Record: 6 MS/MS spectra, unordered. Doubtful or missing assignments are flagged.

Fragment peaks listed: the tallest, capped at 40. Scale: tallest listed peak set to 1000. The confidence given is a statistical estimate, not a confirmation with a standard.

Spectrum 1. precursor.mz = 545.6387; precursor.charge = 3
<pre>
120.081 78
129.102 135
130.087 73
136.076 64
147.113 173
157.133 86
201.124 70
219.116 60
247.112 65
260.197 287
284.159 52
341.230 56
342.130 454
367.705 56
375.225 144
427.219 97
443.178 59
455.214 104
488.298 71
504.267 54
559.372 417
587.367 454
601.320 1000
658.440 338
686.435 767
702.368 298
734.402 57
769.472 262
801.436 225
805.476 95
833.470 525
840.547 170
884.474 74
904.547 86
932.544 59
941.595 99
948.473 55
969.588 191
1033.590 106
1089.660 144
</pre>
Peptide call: AIRFVVM(ox)VTPEDLK picked at isotope +1
How sure: firm
Assignments:
  120.081 F immonium
  129.102 y1-H2O
  130.087 y1-NH3
  147.113 y1
  157.133 a2
  201.124 internal-VT
  219.116 internal-VM(ox)-CO
  247.112 internal-VM(ox)
  260.197 y2
  341.230 b3
  342.130 internal-PED
  375.225 y3
  427.219 internal-VTPE
  443.178 internal-TPED
  455.214 internal-PEDL
  488.298 b4
  504.267 y4
  559.372 a5
  587.367 b5
  601.320 y5
  658.440 a6
  686.435 b6
  702.368 y6
  769.472 b7-CH4SO
  801.436 y7
  805.476 a7
  833.470 b7
  884.474 y8-CH4SO
  904.547 a8
  932.544 b8
  948.473 y8
  969.588 b9-CH4SO
  1033.590 b9

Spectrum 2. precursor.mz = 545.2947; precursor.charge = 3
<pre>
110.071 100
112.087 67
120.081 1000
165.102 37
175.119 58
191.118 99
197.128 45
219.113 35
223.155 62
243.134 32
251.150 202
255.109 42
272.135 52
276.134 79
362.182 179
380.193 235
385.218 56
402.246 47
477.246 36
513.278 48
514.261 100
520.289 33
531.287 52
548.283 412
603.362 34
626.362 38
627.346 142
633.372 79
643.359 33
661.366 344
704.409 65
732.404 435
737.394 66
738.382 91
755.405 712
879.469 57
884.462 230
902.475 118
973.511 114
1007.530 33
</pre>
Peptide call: no peptide assigned

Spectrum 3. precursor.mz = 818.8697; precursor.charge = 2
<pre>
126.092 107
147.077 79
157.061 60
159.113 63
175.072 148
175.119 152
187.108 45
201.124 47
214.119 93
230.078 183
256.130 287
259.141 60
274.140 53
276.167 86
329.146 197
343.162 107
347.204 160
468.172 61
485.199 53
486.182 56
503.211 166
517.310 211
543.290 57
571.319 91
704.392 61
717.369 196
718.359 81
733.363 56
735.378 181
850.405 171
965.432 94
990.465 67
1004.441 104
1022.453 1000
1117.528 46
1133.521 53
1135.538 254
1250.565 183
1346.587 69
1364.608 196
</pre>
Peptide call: IGAVNC(cam)GDDRMLC(cam)R
How sure: good
Assignments:
  175.119 y1
  735.378 y5
  850.405 y6
  965.432 y7
  1004.441 y8-H2O
  1022.453 y8

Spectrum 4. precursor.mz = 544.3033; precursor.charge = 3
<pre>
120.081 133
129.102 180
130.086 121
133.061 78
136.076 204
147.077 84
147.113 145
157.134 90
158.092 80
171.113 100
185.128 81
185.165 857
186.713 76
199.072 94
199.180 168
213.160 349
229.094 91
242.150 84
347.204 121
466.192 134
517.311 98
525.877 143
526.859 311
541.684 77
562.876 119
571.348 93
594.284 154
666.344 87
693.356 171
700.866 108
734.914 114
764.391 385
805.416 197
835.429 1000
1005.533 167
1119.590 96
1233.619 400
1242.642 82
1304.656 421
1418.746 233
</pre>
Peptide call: VLIANNGIAAVKC(cam)MR picked at isotope +1
How sure: firm
Assignments:
  157.134 internal-IA-CO
  158.092 y1-NH3
  171.113 internal-GI
  185.128 internal-IA
  185.165 a2
  213.160 b2
  229.094 internal-NN
  242.150 internal-GIA
  466.192 y3
  594.284 y4
  693.356 y5
  700.866 y13-NH3²⁺
  764.391 y6
  835.429 y7
  1005.533 y9
  1233.619 y11
  1304.656 y12

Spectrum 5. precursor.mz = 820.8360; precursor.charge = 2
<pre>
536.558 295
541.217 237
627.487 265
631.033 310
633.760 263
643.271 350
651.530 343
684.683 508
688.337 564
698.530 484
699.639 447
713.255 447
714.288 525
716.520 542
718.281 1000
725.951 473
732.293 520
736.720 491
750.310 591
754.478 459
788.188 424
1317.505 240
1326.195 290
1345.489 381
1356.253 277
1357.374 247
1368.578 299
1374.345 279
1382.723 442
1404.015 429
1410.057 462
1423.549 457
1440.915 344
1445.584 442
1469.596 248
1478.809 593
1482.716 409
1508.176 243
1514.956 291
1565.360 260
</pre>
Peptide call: TDNAGDQHGGGGGGGGGAGAA
How sure: tentative
Assignments:
  732.293 b19-NH3²⁺
  1423.549 b18

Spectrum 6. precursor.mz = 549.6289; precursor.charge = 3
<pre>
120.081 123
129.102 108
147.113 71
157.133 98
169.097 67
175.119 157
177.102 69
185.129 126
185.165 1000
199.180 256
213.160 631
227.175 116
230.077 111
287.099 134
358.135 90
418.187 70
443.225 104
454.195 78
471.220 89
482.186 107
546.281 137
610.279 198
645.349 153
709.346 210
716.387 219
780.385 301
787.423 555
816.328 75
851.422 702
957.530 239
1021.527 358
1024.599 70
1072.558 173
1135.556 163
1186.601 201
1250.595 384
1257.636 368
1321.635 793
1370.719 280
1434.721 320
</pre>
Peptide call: VLIANNGIAAVKC(cam)M(ox)R picked at isotope +1
How sure: fair
Alternative assignments: VLIANN(deam)GIAAVKC(cam)M(ox)R [speculative]
Assignments for the first candidate:
  157.133 internal-IA-CO
  175.119 y1
  185.129 internal-IA
  185.165 a2
  199.180 internal-LI-CO
  213.160 b2
  227.175 internal-LI
  418.187 y3-CH4SO
  482.186 y3
  546.281 y4-CH4SO
  610.279 y4
  645.349 y5-CH4SO
  709.346 y5
  716.387 y6-CH4SO
  780.385 y6
  787.423 y7-CH4SO
  851.422 y7
  957.530 y9-CH4SO
  1021.527 y9

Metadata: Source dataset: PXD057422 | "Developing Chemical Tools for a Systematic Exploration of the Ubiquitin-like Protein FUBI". Species: Homo sapiens. Protease: trypsin. The instrument used was Orbitrap Exploris 480. These are deconvoluted peaks, so an ion of higher charge, the precursor included, can appear at its 1+ m/z.